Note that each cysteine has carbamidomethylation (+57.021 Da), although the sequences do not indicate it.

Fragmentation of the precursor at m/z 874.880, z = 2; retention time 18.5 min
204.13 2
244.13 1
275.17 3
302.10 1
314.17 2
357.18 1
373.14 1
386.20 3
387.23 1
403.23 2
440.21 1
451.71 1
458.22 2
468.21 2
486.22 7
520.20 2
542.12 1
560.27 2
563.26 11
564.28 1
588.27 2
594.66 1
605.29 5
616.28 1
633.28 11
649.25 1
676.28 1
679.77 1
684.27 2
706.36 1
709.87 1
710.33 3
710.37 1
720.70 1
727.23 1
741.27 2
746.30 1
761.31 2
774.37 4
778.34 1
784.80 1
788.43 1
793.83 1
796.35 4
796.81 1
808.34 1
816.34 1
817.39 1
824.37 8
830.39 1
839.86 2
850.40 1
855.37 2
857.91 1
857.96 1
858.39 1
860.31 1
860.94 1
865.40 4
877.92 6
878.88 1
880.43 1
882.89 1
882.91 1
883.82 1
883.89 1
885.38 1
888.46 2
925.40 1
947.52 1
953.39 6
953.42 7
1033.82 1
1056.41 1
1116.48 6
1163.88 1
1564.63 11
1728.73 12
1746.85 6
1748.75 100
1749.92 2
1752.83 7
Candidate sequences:
1) ALGDEFYENFCQAGK [99%]
Mods: only the fixed ones | Share of listed intensity explained: 61% | Observed mass: 1747.745 Da | Order taken from the database: A1-L2, G3-D4, G14-K15
Assigned peaks:
204.13,y2
275.17,y3
302.10,internal GDE
357.18,b4
386.20,y4-NH3
403.23,y4
468.21,b5-H2O
486.22,b5
563.26,y5
605.29,a6
633.28,b6
710.33,y6
778.34,b7-H2O
796.35,b7
824.37,y7
925.40,b8
953.42,y8
1116.48,y9
1564.63,y13
1748.75,precursor

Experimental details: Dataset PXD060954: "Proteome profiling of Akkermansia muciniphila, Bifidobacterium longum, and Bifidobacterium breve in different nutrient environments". In terms of species, the sample is from Akkermansia muciniphila ATCC BAA-835. Protease for the digest: trypsin. The experiment used timsTOF Pro as its mass spectrometer.